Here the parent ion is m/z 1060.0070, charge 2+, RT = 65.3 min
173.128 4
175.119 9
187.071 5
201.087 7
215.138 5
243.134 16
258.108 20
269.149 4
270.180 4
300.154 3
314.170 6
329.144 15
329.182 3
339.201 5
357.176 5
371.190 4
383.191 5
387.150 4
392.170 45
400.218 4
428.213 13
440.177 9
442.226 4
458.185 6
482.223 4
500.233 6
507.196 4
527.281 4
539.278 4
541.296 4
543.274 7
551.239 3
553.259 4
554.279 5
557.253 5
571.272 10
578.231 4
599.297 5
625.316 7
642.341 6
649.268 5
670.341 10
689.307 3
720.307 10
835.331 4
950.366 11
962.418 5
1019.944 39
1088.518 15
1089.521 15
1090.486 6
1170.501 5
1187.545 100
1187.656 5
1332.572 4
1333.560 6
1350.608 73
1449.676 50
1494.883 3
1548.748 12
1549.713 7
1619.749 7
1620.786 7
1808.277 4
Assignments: 175.119: y1 +R | 392.170: y3 +GC(cam) | 507.196: y4 +D | 578.231: y5 +A | 649.268: y6 +A | 720.307: y7 +A | 1090.486: y10 +LQE | 1187.545: y11 +P | 1350.608: y12 +Y | 1449.676: y13 +V | 1548.748: y14 +V | 243.134: b2 +LE | 314.170: b3 +A | 371.190: b4 +G | 500.233: b5 +E | 571.272: b6 +A | 670.341: b7 +V | 482.223: b5-H2O | 553.259: b6-H2O | 215.138: a2 | 543.274: a6 | 642.341: a7 | 187.071: int(GE) | 201.087: int(EA) | 258.108: int(QE) | 270.180: int(AVV) | 300.154: int(EAV) | 329.144: int(QEA) | 339.201: int(PLQ) | 357.176: int(GEAV) | 387.150: int(EAGE) | 442.226: int(LQEA) | 539.278: int(PLQEA)
Call: LEAGEAVVYPLQEAAADGC(cam)R
Conf.: 99%
Modified residues: carbamidomethylation on C19
Molecular formula: C90H143N25O32S
Precursor error: -2.7 ppm
Species: Homo sapiens

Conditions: Sample source (organism): Homo sapiens. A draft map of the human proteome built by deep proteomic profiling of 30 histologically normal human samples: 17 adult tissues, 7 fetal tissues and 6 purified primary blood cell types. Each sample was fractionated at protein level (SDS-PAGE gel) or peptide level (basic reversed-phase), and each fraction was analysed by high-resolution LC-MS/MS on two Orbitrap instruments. The sample: clinical group: histologically normal; time: adult; material: B cells; extract: basic reversed-phase peptide fractionation; method: basic reversed-phase fractionation, LTQ Orbitrap Elite; fraction: 04. The fragments were produced by HCD.